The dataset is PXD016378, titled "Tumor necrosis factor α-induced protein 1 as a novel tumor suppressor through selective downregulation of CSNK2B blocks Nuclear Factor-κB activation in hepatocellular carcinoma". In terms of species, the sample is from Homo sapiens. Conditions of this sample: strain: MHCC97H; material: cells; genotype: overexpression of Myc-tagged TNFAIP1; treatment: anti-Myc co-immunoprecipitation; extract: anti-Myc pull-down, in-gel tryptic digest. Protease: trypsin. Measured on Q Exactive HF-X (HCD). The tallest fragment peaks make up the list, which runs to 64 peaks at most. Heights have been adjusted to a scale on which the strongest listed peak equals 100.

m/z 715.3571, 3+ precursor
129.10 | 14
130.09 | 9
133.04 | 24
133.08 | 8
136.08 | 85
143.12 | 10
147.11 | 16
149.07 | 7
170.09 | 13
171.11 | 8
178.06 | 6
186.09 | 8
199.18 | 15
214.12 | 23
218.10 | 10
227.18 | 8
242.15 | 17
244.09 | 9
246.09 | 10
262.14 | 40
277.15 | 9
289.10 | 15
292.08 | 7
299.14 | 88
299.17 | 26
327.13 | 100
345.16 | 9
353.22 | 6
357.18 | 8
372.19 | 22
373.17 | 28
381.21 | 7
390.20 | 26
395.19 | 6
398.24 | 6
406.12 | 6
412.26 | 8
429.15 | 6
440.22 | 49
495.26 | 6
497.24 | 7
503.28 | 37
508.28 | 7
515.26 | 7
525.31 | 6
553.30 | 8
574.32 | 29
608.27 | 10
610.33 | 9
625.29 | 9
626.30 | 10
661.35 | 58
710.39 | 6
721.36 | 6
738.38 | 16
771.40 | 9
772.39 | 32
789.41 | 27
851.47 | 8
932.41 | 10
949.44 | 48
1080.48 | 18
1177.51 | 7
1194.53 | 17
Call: YYLIQGLVNMC[Carbamidomethyl]QSALQDK
Confidence in the match: 99%
Error: +2.5 ppm; Intensity explained: 89%; Backbone bonds with an ion: 15 of 17; Organism: Homo sapiens; Residues whose order the peaks leave open: Q5-G6
Ions assigned:
- 129.10: y1-H2O
- 130.09: y1-NH3
- 133.04: C(cam) immonium
- 136.08: Y immonium
- 143.12: internal-GL-CO
- 147.11: y1
- 171.11: internal-GL
- 186.09: internal-QG
- 199.18: internal-LI-CO
- 214.12: internal-VN
- 218.10: internal-NM-CO
- 227.18: internal-LI
- 242.15: internal-IQ
- 244.09: internal-QD
- 246.09: internal-NM
- 262.14: y2
- 277.15: internal-YL
- 289.10: internal-C[Carbamidomethyl]Q
- 292.08: internal-MC[Carbamidomethyl]
- 299.14: a2
- 299.17: internal-IQG
- 327.13: b2
- 345.16: internal-VNM
- 357.18: internal-LQD
- 372.19: y3-H2O
- 373.17: y3-NH3
- 390.20: y3
- 398.24: internal-QGLV
- 406.12: internal-NMC[Carbamidomethyl]
- 412.26: internal-LIQG
- 440.22: b3
- 503.28: y4
- 525.31: a4
- 553.30: b4
- 574.32: y5
- 661.35: y6
- 710.39: a6
- 721.36: b6-NH3
- 738.38: b6
- 771.40: y7-H2O
- 772.39: y7-NH3
- 789.41: y7
- 851.47: b7
- 932.41: y8-NH3
- 949.44: y8
- 1080.48: y9
- 1177.51: y10-NH3
- 1194.53: y10